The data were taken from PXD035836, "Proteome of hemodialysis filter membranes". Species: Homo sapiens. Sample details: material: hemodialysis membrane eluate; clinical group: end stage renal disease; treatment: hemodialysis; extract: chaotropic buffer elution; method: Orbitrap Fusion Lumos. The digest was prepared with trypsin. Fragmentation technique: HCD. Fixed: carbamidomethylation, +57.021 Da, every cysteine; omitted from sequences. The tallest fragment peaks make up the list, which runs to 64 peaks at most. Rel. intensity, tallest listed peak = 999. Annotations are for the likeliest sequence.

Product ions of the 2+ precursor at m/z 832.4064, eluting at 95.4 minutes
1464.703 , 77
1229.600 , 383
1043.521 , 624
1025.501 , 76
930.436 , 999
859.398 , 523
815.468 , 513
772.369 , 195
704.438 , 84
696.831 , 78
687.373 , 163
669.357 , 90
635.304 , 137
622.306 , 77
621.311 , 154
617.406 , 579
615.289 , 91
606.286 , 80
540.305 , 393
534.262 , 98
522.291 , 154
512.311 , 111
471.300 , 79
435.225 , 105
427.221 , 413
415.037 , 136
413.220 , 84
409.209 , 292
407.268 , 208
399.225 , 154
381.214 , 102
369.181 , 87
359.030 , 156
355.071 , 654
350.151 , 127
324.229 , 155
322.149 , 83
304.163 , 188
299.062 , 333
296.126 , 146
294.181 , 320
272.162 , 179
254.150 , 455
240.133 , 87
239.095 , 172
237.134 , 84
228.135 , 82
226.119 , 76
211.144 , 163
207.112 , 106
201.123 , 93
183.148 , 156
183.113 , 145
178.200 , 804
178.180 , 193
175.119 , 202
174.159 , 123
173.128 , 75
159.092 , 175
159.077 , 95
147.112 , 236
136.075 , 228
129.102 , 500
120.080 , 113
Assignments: 175.119 is y1 | 304.163 is y2 | 534.262 is y4 | 635.304 is y5 | 772.369 is y6 | 859.398 is y7 | 930.436 is y8 | 1043.521 is y9 | 1229.600 is y10 | 615.289 is y10^2 | 696.831 is y11^2 | 201.123 is b2 | 272.162 is b3 | 435.225 is b4 | 621.311 is b5 | 1025.501 is y9-H2O | 606.286 is y10-H2O^2 | 183.113 is b2-H2O | 254.150 is b3-H2O | 173.128 is a2 | 136.075 is imm. Y | 159.092 is imm. W
Rank 1: LSAYWIASHTTEER
Certainty: 99%
Modifications: none; Molecular formula: C74H110N20O24; Precursor mass error: -1.2 ppm; Explained intensity: 38%; Bond coverage: 11 of 13; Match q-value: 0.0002; Neutral mass: 1662.798 Da; Peptide ends: one end was not made by the enzyme; Order taken from the database: L1-S2, T11-E12